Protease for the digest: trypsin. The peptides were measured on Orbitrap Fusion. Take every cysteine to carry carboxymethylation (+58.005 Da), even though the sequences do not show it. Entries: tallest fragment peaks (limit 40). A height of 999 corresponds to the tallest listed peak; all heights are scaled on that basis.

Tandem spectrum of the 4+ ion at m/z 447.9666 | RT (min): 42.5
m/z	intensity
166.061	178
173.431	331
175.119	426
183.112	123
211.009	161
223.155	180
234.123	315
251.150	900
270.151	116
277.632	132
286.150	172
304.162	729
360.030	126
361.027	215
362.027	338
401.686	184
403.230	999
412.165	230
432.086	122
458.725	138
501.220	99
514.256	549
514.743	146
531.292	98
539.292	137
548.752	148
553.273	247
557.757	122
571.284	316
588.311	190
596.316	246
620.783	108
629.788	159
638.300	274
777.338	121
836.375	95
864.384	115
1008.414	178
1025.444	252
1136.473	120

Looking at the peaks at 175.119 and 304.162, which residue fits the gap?
Observed difference: 129.043. Matching residue: glutamate (E). Residue mass: 129.043.

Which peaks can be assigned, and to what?
403.230 y3, 251.150 b2, 304.162 y2, 175.119 y1, 571.284 y5-NH3, 412.165 b3, 588.311 y5, 401.686 b6^2, 223.155 a2, 286.150 y2-H2O, 629.788 b11^2, 548.752 b9-H2O^2, 557.757 b9^2, 620.783 b11-H2O^2, 531.292 y4

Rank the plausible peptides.
LHCAYRPQSSGQVER
Probability correct: 0.99

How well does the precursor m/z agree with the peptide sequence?
Taking 447.9666 as the calculated m/z, the error equals 0.0 ppm.

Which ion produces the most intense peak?
The signal at m/z 403.230 corresponds to y3, namely the last 3 residues (VER), charge 1+.

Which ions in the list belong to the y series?
y1, y2, y3, y4 and y5.